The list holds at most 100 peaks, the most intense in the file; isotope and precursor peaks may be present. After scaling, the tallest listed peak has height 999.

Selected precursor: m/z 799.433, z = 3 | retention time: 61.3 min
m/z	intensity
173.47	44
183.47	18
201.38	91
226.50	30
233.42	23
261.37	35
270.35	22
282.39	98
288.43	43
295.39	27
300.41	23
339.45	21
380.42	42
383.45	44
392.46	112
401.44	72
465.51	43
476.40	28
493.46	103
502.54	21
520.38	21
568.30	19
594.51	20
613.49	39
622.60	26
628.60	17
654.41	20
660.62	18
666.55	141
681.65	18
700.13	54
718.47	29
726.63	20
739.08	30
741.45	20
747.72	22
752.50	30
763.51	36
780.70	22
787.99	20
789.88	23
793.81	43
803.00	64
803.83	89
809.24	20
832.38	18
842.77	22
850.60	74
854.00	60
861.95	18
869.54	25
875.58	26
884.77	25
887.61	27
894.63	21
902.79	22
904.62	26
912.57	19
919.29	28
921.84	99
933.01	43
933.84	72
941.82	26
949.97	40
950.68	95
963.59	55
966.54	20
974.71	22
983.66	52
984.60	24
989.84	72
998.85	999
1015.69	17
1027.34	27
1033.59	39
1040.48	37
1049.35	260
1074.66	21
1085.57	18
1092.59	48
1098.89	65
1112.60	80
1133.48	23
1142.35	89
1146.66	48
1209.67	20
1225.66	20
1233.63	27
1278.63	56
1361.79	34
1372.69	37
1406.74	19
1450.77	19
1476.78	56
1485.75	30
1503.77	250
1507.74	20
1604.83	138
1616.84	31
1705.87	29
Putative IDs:
- LSVTPGPQLPKWELSKDQPYL [0.99]
PTMs: none
Elemental formula: C112H174N26O32
Intensity explained: 46%
Bond coverage: 13 of 20
Protein match: NADH dehydrogenase [ubiquinone] 1 alpha subcomplex subunit 7 (NDUFA7, A0A6J0SJM1)
Protein positions: 93-113
Taxon: Pogona vitticeps
Precursor neutral mass: 2395.277 Da
Labelled peaks: [(998.85, "y17^2+"), (1049.35, "y18^2+"), (1503.77, "y12"), (392.46, "y3"), (921.84, "y15^2+"), (282.39, "b3-H2O"), (201.38, "b2"), (1142.35, "y20^2+"), (850.60, "y7"), (401.44, "b4"), (1098.89, "y19^2+"), (963.59, "y8"), (1092.59, "y9"), (383.45, "b4-H2O"), (295.39, "y2"), (875.58, "b9-H2O"), (300.41, "b3"), (780.70, "b8"), (1074.66, "y9-H2O"), (520.38, "y4")]

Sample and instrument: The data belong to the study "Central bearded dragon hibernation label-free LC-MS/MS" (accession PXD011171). The material is from Pogona vitticeps. Proteolysis was carried out with trypsin. Which instrument? Orbitrap Fusion Lumos. Fragment m/z values are accurate only to about 0.5.